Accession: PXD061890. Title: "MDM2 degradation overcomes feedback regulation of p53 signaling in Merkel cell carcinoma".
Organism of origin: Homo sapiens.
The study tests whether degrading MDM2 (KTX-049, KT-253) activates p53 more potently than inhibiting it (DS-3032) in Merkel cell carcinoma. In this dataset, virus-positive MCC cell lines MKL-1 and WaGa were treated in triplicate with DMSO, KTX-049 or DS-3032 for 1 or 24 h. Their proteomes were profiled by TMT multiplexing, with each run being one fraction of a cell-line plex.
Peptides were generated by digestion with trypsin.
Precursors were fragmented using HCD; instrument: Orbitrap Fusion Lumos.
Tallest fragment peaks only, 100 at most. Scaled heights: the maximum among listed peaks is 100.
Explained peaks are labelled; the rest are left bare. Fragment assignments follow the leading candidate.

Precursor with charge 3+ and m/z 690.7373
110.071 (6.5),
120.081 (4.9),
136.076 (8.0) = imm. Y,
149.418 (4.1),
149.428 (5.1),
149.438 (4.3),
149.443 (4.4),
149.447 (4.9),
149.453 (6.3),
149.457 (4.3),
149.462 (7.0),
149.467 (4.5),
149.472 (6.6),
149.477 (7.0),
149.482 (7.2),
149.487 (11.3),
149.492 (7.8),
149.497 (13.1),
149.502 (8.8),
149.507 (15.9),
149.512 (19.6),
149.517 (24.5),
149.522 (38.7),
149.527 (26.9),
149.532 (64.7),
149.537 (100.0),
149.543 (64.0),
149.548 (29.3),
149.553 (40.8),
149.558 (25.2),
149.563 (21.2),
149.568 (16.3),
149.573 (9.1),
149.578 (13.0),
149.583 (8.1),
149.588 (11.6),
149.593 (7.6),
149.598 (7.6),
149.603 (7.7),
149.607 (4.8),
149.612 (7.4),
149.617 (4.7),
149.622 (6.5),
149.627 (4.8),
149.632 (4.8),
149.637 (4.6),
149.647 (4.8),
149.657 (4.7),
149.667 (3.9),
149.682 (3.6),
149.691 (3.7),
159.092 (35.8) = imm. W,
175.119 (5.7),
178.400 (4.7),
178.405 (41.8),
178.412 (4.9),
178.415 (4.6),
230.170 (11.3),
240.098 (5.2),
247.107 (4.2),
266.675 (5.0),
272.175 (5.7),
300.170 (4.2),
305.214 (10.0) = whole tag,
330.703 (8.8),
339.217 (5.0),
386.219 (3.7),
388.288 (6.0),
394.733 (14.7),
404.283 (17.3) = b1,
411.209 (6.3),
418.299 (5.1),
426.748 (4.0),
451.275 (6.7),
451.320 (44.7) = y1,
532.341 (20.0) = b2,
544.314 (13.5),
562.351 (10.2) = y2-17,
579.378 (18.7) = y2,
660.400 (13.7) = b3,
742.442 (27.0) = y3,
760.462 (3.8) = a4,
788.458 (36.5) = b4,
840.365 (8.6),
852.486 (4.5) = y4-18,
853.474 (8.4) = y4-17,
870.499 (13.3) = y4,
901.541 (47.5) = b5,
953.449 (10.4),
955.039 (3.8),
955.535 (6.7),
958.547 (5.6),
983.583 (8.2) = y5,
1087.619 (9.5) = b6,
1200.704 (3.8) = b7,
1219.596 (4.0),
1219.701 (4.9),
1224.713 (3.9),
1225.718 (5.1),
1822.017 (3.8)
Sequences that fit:
#1 [+304.2071]-VQQQLWLQYQK[+304.2071] | 99%
Molecular formula: C84[13C]14H154N20[15N]4O24 | Precursor error: -0.9 ppm | Intensity explained: 26% | Cleavages seen: 10 of 10 | From protein: Astrotactin-2 (ASTN2, O75129) | Position in protein: 925-935 | Taxon: Homo sapiens | Neutral mass: 2069.190 Da